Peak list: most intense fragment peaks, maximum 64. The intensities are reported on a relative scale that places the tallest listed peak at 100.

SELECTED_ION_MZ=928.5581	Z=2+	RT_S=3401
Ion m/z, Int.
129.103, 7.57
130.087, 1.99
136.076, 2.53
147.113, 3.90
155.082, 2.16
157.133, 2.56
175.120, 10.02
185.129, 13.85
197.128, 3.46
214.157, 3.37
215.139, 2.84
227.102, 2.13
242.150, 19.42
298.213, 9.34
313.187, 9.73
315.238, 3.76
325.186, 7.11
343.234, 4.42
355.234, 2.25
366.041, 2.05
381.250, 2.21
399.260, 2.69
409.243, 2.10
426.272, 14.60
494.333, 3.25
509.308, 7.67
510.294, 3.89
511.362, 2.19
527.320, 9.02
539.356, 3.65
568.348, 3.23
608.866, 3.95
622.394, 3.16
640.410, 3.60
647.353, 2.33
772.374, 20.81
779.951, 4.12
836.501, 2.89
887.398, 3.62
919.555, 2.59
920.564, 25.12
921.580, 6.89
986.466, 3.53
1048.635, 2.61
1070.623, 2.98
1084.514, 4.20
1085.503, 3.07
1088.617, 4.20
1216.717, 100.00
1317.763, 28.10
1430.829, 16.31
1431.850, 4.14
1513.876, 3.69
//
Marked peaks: 147.113 -> y1, 343.234 -> y3, 568.348 -> y5, 920.564 -> y8, 1048.635 -> y9, 1216.717 -> y11, 608.866 -> y11++, 1317.763 -> y12, 779.951 -> y14++, 836.501 -> y15++, 185.129 -> b2, 298.213 -> b3, 426.272 -> b4, 539.356 -> b5, 640.410 -> b6, 1513.876 -> b14, 129.103 -> y1-H2O, 130.087 -> y1-NH3, 409.243 -> b4-NH3, 622.394 -> b6-H2O, 157.133 -> a2, 511.362 -> a5, 919.555 -> parent-H2O++, 197.128 -> internal PV, 214.157 -> internal LQ-CO, 215.139 -> internal LT, 242.150 -> internal LQ, 313.187 -> internal ALQ, 325.186 -> internal QPV, 355.234 -> internal LQL
Proposed peptides: {"LALQLTPAQPVRPQPVK": "very high"}
Calculated monoisotopic mass: 1855.1044 Da; Error: -1.5 ppm; Cleavages seen: 10 of 16; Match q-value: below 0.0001; Neutral mass: 1855.102 Da; Residues whose order the peaks leave open: L1-A2, P7-A8, P10-R12, P13-Q14, P15-V16

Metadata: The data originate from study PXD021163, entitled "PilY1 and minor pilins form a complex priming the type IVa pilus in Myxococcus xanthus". Derived from Myxococcus xanthus DK 1622. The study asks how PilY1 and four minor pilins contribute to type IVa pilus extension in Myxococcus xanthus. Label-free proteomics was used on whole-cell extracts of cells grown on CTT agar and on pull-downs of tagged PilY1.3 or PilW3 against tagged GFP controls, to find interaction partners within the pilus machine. Protein digestion was performed with trypsin. Acquisition instrument: Q Exactive.